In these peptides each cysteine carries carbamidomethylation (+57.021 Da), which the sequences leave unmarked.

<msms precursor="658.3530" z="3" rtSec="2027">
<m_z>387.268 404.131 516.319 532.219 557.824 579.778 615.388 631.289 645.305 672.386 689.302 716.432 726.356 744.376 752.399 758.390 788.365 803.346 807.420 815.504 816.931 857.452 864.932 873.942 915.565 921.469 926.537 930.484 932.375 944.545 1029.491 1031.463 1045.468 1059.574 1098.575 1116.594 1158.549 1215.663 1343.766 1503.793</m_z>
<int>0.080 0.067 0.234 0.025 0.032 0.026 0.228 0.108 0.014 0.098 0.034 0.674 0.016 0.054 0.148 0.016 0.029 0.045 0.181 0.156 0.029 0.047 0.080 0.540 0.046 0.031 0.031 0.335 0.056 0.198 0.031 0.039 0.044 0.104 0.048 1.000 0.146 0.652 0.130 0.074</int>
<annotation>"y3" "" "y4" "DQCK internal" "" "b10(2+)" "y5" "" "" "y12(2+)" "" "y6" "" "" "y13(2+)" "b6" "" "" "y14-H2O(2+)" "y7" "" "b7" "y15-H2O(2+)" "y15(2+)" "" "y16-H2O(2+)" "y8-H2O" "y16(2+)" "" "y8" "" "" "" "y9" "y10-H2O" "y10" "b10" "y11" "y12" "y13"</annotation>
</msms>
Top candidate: ILDQCKVGDEVTVEVLR
How sure: 99%
Chemical formula: C84H145N23O29S; Monoisotopic mass: 1972.0299 Da; Error: +3.7 ppm; Matched intensity: 89%; Backbone bonds with an ion: 13 of 16; Stretches of unproven order: D3-Q4, V15-R17

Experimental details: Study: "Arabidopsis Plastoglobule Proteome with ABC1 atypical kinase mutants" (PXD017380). Sampled organism(s): Arabidopsis thaliana. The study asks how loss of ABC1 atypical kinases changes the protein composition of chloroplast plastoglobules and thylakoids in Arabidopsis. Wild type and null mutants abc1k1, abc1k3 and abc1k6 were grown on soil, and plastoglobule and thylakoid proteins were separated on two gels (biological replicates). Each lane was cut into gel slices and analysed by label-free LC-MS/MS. Experimental condition: strain: Col-0; time: 2.5 weeks growth; medium: soil, 16 hour photoperiod. Proteolytic enzyme: trypsin. Spectra were acquired on Q Exactive.